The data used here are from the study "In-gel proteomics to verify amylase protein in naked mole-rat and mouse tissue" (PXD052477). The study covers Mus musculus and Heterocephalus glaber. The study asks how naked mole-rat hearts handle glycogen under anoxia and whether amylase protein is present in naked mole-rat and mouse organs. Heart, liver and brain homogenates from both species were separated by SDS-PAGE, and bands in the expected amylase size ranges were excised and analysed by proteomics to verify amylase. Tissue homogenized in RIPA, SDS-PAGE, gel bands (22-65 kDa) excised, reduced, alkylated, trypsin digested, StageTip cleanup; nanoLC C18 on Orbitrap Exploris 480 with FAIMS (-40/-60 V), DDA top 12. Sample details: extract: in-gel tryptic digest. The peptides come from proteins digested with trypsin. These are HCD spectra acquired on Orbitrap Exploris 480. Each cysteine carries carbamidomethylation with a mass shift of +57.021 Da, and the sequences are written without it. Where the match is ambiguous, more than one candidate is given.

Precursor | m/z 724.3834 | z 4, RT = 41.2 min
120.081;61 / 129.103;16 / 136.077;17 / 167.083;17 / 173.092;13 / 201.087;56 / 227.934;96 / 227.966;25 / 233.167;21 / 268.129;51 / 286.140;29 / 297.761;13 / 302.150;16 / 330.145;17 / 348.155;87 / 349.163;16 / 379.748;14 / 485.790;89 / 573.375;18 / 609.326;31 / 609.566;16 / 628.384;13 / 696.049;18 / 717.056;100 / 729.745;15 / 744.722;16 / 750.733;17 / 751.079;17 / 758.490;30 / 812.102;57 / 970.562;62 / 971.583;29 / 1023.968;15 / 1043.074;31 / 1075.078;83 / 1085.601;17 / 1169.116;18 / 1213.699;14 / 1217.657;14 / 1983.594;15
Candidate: EAFLPSTPGLGM[Oxidation]HVEVKDPDGKVVLSR [high]
Modified residues: oxidation on M12; Precursor mass error: +1.3 ppm; Cleavages seen: 11 of 26; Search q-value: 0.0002; Protein match: Transmembrane emp24 domain-containing protein 4 (Tmed4, G5BIL0); Residues: 66-92; Protein's organism: Heterocephalus glaber; Measured neutral mass: 2893.504 Da; Residues whose order the peaks leave open: E1-A2, P8-V16, P19-D20, G21-K22, V23-R27
Identified fragments: 120.081 -> immonium F | 173.092 -> a(2) | 201.087 -> b(2) | 268.129 -> internal PST-H2O | 286.140 -> internal PST | 330.145 -> b(3)-H2O | 348.155 -> b(3) | 379.748 -> y(7)++ | 485.790 -> y(9)++ | 573.375 -> y(5) | 717.056 -> y(20)+++ | 750.733 -> y(21)+++ | 758.490 -> y(7) | 812.102 -> y(23)+++ | 970.562 -> y(9) | 1043.074 -> y(20)-CH4SO++ | 1075.078 -> y(20)++ | 1085.601 -> y(10) | 1169.116 -> y(22)++ | 1213.699 -> y(11) | 1217.657 -> y(23)++